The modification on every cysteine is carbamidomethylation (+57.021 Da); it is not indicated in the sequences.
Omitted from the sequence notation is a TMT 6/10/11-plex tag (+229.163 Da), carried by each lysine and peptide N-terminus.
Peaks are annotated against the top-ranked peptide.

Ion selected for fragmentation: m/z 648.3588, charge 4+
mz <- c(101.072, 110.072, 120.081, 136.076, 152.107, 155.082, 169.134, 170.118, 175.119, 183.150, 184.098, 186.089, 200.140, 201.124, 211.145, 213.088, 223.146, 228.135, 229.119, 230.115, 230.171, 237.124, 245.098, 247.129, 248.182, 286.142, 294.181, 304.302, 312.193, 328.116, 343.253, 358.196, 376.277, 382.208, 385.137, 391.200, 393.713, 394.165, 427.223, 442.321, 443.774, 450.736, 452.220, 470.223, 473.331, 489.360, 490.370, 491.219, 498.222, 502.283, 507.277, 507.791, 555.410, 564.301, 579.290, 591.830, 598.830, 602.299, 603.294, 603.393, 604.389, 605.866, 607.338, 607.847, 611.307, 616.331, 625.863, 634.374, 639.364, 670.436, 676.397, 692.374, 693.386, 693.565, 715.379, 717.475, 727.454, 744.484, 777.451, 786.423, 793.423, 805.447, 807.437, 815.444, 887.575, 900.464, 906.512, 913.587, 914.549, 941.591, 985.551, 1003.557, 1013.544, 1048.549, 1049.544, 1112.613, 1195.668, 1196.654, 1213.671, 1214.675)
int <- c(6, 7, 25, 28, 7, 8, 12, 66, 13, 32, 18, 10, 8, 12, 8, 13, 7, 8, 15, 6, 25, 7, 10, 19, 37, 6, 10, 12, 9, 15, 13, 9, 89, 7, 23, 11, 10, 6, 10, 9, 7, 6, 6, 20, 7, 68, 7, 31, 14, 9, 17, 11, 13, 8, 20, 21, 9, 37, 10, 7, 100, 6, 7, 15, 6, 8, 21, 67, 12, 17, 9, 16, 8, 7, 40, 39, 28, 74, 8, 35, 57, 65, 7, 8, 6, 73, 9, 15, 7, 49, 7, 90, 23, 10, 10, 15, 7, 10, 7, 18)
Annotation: {"376.277": "y1 +K", "489.360": "y2 +L", "604.389": "y3 +D", "717.475": "y4 +I", "887.575": "y6 +GL", "1214.675": "y9 +PDD", "607.847": "y9^2", "602.299": "b3 +EEN", "715.379": "b4 +I", "786.423": "b5 +A", "900.464": "b6 +N", "1013.544": "b7 +I", "1112.613": "b8 +V", "1213.671": "b9 +T", "294.181": "y3-NH3^2", "598.830": "y9-H2O^2", "1195.668": "b9-H2O", "1196.654": "b9-NH3", "985.551": "a7", "286.142": "internal-DGL", "328.116": "internal-PDD", "385.137": "internal-PDDG", "498.222": "internal-PDDGL", "611.307": "internal-PDDGLI", "136.076": "Y immonium", "230.171": "cleaved tag"}
Rank 1: EENIANIVTYPDDGLIDLK
Confidence in the match: near certain
Chemical formula: C110[13C]8H190N24[15N]2O38
Monoisotopic mass: 2589.3943 Da
Matched intensity: 36%
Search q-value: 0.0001
Residues whose order the peaks leave open: E1-N3, P11-D13, G14-L15

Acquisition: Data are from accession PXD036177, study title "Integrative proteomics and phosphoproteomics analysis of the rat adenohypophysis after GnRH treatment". The biological source of the sample is Rattus norvegicus. The sample: material: adenohypophysis; multiplexed conditions: negative control and GnRH (gonadorelin) treated. Digestion was done with trypsin. Which instrument and fragmentation? Q Exactive HF and HCD.